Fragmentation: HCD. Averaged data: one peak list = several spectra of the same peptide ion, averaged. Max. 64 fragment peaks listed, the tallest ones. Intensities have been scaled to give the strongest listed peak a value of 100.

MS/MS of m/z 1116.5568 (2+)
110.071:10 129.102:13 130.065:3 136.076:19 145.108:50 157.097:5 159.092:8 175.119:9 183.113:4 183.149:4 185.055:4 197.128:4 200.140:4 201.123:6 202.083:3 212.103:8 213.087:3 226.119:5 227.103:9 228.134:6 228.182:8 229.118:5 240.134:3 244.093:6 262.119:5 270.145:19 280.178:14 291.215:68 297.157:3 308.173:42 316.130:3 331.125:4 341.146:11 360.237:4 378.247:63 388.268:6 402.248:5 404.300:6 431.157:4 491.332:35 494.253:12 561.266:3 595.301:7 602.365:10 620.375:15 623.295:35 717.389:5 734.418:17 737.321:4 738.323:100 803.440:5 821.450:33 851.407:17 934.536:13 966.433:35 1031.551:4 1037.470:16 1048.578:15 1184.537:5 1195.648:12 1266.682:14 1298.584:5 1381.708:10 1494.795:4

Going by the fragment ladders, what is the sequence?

The precursor ion (m/z 1116.5568, charge 2+) has a neutral mass of 2231.099 Da.

Here is the y series, read from the C-terminus and starting from water plus a proton (19.018):
y1 291.215: +272.197 = K(+144.10)
y2 378.247: +87.032 = S
y3 491.332: +113.085 = L/I
y4 620.375: +129.043 = E
y5 734.418: +114.043 = N
y6 821.450: +87.032 = S
y7 934.536: +113.086 = L/I
y8 1048.578: +114.042 = N
y9 1195.648: +147.070 = F
y10 1266.682: +71.034 = A
y11 1381.708: +115.026 = D
y12 1494.795: +113.087 = L/I
MH+ minus the last y ion: 737.31 = an unresolved gap

Reading from the N-terminal end, the b series starts at a proton (1.007):
b1 308.173: +307.166 = Y with the terminal +144.10
b2 494.253: +186.080 = W
b3 623.295: +129.042 = E
b4 738.323: +115.028 = D
b5 851.407: +113.084 = L/I
b6 966.433: +115.026 = D
b7 1037.470: +71.037 = A
b8 1184.537: +147.067 = F
b9 1298.584: +114.047 = N

The matched peptide is (itraq4)-YWEDIDAFNLSNELSK(itraq4), calculated mass 2231.099 Da. Note that the steps do not separate L from I.

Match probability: 0.99
Fragment annotation: 136.08: Y immonium, 145.11: cleaved tag, 159.09: W immonium, 183.11: LS-H2O internal, 200.14: NL-CO internal, 201.12: LS internal, 202.08: SN internal, 228.13: NL internal, 229.12: DI internal, 244.09: NE internal, 262.12: FN internal, 280.18: a1, 291.22: y1, 308.17: b1, 316.13: WE internal, 331.13: SNE internal, 360.24: y2-H2O, 378.25: y2, 431.16: WED internal, 491.33: y3, 494.25: b2, 595.30: a3, 602.37: y4-H2O, 620.38: y4, 623.30: b3, 717.39: y5-NH3, 734.42: y5, 738.32: b4, 803.44: y6-H2O, 821.45: y6, 851.41: b5, 934.54: y7, 966.43: b6, 1031.55: y8-NH3, 1037.47: b7, 1048.58: y8, 1184.54: b8, 1195.65: y9, 1266.68: y10, 1298.58: b9, 1381.71: y11, 1494.80: y12